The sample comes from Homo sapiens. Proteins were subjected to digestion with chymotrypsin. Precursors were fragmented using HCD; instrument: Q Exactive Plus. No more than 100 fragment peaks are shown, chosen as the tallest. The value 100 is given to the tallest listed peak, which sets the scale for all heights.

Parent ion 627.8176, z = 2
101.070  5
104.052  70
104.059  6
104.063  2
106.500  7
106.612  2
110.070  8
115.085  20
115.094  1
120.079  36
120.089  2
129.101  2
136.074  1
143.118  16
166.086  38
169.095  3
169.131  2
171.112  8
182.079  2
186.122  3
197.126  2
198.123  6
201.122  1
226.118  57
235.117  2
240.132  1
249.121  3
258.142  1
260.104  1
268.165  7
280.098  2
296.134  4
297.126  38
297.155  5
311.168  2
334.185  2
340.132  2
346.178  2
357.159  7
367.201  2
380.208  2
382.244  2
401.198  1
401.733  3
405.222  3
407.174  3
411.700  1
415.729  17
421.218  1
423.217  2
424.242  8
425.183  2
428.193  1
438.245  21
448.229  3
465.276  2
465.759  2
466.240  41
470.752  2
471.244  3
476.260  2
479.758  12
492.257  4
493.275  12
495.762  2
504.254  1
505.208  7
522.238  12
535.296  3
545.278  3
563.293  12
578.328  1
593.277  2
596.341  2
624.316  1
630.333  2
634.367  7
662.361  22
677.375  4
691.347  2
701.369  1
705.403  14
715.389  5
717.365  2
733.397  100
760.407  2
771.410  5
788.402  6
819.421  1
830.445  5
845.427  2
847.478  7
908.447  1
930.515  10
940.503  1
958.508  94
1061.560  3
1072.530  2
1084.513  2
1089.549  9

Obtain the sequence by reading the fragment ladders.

The precursor's neutral mass is 1253.621 Da, given m/z 627.8176 and charge 2+.

y ions, from the C-terminus, starting at water plus a proton (19.018):
y1 166.086: +147.068 = F
y2 297.126: +131.040 = M
y3 425.183: +128.057 = Q
y4 522.238: +97.055 = P
y5 593.277: +71.039 = A
y? 1084.513: +491.236 = a gap, not read here
Difference between MH+ and the last y ion: 170.11 = a gap consistent with A + V, or G + L/I

b-ion series, N-terminus onward, starting at 1.007 (a proton):
b2 171.112: +170.105 = a gap consistent with A + V, or G + L/I
b3 258.142: +87.030 = S
b5 466.240: +208.098 = a gap consistent with A + H
b6 563.293: +97.053 = P
b7 662.361: +99.068 = V
b8 733.397: +71.036 = A
b9 830.445: +97.048 = P
b10 958.508: +128.063 = Q
b11 1089.549: +131.041 = M
From the end of the b ladder to the whole peptide (MH+, less water): 147.07 = F

What the steps support is <gap 170.105>S<gap 208.098>PVAPQMF; they leave the rest open.

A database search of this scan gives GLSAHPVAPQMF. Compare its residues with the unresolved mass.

Gap 170.105 -> GL (170.106)
Gap 208.098 -> AH (208.096)
The peptide's calculated mass is 1253.623 Da.

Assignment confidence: confident
Assignments:
101.070: imm. Q
104.052: imm. M
110.070: imm. H
120.079: imm. F
143.118: a2
166.086: y1
169.095: internal-AP
169.131: internal-PV-CO
171.112: b2
197.126: internal-PV
198.123: internal-PQ-CO
201.122: internal-LS
226.118: internal-PQ
235.117: internal-HP
240.132: b3-H2O
258.142: b3
260.104: internal-QM
268.165: internal-PVA
296.134: internal-SAH
297.126: y2
297.155: internal-APQ
311.168: b4-H2O
334.185: internal-HPV
357.159: internal-PQM
367.201: b8^2
405.222: internal-AHPV
407.174: y3-H2O
415.729: b9^2
425.183: y3
428.193: internal-APQM
438.245: a5
448.229: b5-H2O
466.240: b5
470.752: b10-H2O^2
471.244: b10-NH3^2
479.758: b10^2
493.275: internal-PVAPQ
505.208: y4-NH3
522.238: y4
535.296: a6
545.278: b11^2
563.293: b6
593.277: y5
624.316: internal-PVAPQM
634.367: a7
662.361: b7
705.403: a8
715.389: b8-H2O
733.397: b8
830.445: b9
930.515: a10
940.503: b10-H2O
958.508: b10
1061.560: a11
1072.530: b11-NH3
1084.513: y10
1089.549: b11